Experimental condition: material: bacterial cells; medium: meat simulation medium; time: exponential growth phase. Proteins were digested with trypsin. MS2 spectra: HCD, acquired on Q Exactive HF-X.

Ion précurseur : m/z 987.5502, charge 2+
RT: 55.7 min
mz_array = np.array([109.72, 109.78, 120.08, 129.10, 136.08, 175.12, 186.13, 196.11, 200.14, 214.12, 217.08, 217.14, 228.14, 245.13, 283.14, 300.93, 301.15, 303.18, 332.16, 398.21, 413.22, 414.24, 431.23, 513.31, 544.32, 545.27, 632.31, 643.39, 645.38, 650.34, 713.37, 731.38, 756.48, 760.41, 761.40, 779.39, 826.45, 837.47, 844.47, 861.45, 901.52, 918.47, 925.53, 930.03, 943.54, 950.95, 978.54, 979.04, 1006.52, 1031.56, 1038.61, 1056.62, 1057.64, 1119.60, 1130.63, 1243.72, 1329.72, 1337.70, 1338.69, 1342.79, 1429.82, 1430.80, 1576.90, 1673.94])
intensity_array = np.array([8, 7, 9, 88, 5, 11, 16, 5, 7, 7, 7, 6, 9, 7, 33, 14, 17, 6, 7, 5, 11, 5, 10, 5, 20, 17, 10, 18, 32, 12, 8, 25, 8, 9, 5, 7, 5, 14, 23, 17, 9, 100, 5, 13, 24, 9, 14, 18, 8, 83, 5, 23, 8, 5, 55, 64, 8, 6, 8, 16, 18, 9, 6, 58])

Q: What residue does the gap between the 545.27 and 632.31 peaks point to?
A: The gap amounts to 87.04; the matching residue is serine (S) at residue mass 87.03.

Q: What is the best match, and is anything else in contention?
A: {"DGKPFSVLVLGTDTGALQR": "very high, 99%"}

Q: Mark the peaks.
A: 175.12 (y1) | 303.18 (y2) | 544.32 (y5) | 645.38 (y6) | 760.41 (y7) | 861.45 (y8) | 918.47 (y9) | 1031.56 (y10) | 1130.63 (y11) | 1243.72 (y12) | 1342.79 (y13) | 1429.82 (y14) | 1576.90 (y15) | 1673.94 (y16) | 837.47 (y16++) | 901.52 (y17++) | 930.03 (y18++) | 301.15 (b3) | 398.21 (b4) | 545.27 (b5) | 632.31 (b6) | 731.38 (b7) | 844.47 (b8) | 943.54 (b9) | 1056.62 (b10) | 1329.72 (b13) | 283.14 (b3-H2O) | 713.37 (b7-H2O) | 826.45 (b8-H2O) | 925.53 (b9-H2O) | 1038.61 (b10-H2O) | 978.54 (parent-H2O++) | 979.04 (parent-NH3++) | 186.13 (internal GK) | 217.08 (internal TD) | 217.14 (internal PF-CO) | 245.13 (internal PF) | 332.16 (internal PFS) | 431.23 (internal PFSV) | 643.39 (internal PFSVLV) | 120.08 (imm. F)

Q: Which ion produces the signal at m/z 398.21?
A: For m/z 398.21, the assignment is b4: the first 4 residues (DGKP), charge 1+.